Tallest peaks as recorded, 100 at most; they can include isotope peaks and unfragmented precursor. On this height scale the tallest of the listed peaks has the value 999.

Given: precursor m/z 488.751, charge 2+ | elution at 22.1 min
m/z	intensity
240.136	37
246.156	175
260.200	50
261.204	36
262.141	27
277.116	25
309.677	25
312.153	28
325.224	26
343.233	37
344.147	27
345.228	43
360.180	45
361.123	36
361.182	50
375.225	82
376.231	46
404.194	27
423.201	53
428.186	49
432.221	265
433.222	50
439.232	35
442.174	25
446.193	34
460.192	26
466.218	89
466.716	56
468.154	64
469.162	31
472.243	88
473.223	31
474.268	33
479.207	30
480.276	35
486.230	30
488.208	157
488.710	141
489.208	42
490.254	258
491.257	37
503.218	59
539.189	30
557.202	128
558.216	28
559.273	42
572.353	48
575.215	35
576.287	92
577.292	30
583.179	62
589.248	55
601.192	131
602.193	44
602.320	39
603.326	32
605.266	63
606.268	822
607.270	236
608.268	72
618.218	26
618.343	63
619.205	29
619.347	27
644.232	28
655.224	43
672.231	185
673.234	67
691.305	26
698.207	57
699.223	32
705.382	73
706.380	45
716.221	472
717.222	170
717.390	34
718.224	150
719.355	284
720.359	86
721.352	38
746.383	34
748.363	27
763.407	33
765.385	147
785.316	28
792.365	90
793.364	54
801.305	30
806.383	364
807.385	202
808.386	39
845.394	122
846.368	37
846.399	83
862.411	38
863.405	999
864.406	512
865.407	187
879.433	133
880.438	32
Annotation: y2 +AR (246.156) | y3 +D (361.182) | y4 +A (432.221) | y5 +C[Propionamide] (606.268) | y6 +L (719.355) | y6^2+ (360.180) | y7 +S (806.383) | y8 +G (863.405) | y8-H2O (845.394) | y8-H2O^2+ (423.201) | b3-H2O (240.136) | y4 13C (433.222) | y5 13C (607.270) | y5 13C2 (608.268) | y6 13C (720.359) | y7 13C (807.385) | y7 13C2 (808.386) | y8-H2O 13C (846.399) | y8 13C (864.406) | y8 13C2 (865.407)
Candidate peptides: {"IGSLC[Propionamide]ADAR": "99%"}
PTMs: propionamide on C5; Share of listed intensity explained: 49%; Bond coverage: 7 of 8; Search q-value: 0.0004; Protein match: Myelin proteolipid protein (PLP1, P60201); Residues: 197-205; Protein's organism: Homo sapiens

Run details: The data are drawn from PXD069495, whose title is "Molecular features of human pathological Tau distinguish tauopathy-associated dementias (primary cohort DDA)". The sample material stems from Homo sapiens. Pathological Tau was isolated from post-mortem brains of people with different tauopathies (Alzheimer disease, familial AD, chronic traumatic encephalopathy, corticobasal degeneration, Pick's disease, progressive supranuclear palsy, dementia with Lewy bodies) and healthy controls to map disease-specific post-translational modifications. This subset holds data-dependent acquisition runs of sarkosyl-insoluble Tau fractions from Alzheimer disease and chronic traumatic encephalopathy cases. Sample details: material: cerebral cortex; clinical group: Alzheimer disease; extract: sarkosyl-insoluble fraction. Protein cleavage by trypsin. Instrument of acquisition: timsTOF Pro.